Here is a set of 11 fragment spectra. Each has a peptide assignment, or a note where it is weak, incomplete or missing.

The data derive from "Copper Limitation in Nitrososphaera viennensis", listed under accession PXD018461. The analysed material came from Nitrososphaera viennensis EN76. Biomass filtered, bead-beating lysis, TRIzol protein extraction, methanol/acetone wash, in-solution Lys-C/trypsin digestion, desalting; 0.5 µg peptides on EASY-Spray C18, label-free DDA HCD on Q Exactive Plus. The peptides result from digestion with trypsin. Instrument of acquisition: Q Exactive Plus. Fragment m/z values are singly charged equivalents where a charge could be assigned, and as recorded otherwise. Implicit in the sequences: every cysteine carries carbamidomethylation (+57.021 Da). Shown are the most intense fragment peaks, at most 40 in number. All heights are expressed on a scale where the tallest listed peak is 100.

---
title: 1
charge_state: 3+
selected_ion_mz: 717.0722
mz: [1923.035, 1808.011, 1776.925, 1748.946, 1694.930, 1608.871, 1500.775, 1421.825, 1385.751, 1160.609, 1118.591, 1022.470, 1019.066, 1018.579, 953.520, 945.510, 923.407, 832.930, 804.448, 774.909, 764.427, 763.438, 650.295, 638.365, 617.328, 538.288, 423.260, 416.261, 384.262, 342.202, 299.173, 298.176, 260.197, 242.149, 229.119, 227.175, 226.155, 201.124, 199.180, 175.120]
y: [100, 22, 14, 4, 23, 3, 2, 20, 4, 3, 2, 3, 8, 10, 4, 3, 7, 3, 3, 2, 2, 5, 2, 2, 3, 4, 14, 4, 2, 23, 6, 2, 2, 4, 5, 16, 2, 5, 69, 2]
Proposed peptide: no peptide assigned

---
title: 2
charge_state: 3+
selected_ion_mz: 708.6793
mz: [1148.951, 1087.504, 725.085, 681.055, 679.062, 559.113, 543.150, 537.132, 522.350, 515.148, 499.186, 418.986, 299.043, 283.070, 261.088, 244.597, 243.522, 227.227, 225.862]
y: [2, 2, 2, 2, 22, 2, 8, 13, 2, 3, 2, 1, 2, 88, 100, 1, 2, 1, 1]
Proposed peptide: APFAFRLSM[Oxidation]SNSYDKVM[Oxidation]K (0.45) / another sequence or form (0.55)
Fragment annotation: y9 (1087.504)

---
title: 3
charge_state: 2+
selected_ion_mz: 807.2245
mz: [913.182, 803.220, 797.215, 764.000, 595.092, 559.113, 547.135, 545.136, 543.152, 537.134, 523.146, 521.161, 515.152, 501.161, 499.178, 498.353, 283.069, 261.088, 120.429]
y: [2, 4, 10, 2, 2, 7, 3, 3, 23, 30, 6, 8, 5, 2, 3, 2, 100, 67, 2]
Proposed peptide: none found

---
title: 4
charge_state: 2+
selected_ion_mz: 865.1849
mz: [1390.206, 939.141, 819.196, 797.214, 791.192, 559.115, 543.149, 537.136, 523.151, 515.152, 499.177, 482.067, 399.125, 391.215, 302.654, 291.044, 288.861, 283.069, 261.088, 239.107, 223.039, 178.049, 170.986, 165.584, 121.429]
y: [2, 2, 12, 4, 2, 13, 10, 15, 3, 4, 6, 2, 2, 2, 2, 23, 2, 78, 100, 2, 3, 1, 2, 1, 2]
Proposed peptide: unidentified

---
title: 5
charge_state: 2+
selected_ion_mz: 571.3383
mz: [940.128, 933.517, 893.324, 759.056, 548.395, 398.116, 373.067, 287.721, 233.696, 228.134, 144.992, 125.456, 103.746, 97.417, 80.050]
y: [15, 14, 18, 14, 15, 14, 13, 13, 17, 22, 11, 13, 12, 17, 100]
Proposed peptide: VQVINVEGRK (0.35) / another sequence or form (0.65)
Fragment annotation: b2 (228.134)

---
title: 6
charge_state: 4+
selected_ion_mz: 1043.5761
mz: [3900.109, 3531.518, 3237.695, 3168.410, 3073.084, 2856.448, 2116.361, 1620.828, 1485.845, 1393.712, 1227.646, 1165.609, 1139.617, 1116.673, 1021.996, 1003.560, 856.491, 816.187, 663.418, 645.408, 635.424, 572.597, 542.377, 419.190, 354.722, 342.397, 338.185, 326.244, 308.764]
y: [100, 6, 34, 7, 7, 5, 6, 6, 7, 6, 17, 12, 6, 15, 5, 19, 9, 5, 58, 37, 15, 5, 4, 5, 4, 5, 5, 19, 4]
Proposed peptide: IIVISHPTAIAPGYTPVLHAHTAQVAATISHFVSK[Acetyl]IDPR (0.60) / another sequence or form (0.40)
Fragment annotation: b3 (326.244); internal ISH (338.185); internal PGYT (419.190); a6 (635.424); b6-18 (645.408); b6 (663.418); y7 (856.491); y8 (1003.560); b11 (1116.673); y10 (1227.646); b37 (3900.109)

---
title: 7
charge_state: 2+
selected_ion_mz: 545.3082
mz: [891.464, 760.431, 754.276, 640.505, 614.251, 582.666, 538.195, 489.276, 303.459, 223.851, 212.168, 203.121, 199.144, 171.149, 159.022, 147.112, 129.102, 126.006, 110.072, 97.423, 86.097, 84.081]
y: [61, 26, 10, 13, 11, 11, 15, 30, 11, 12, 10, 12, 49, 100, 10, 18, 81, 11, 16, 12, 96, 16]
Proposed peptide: VVMGTLATAAR (0.80) / another sequence or form (0.20)
Fragment annotation: immonium L/I (86.097); a2 (171.149); b2 (199.144); y5 (489.276); y8 (760.431); y9 (891.464)

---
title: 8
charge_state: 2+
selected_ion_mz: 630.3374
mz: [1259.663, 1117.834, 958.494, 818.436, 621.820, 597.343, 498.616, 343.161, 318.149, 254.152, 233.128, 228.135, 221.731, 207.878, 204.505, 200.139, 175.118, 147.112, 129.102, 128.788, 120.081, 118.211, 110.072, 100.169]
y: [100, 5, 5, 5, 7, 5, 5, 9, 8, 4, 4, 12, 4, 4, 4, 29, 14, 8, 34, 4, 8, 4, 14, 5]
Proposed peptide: NLDVWLMGRR (0.75) / another sequence or form (0.25)
Fragment annotation: y1 (175.118); a2 (200.139); b2 (228.135); b3 (343.161); prec-17^2 (621.820); y6 (818.436); prec (1259.663)

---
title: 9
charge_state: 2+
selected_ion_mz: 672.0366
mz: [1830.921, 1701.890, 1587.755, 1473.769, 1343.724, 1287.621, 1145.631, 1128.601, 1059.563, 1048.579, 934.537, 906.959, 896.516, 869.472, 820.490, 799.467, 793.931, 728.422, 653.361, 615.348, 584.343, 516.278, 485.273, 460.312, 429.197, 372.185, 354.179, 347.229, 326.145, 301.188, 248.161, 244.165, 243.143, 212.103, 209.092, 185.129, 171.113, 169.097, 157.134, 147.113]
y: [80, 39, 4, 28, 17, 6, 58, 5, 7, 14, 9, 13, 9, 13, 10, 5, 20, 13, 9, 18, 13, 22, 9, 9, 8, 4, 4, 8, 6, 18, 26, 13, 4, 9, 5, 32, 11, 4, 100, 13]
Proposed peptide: no reliable match

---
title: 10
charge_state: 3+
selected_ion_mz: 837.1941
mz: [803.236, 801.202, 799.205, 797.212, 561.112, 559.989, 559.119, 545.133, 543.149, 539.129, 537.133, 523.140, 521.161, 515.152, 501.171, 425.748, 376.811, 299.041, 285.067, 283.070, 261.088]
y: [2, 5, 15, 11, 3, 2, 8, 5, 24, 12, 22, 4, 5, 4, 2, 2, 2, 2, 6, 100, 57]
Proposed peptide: no peptide assigned

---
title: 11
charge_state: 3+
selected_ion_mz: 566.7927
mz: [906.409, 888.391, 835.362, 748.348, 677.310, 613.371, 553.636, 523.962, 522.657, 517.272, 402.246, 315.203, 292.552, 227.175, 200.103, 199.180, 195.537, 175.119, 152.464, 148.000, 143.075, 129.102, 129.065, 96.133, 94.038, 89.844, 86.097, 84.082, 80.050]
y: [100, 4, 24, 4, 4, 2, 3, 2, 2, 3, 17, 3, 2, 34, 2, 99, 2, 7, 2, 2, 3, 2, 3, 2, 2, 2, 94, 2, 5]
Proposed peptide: unknown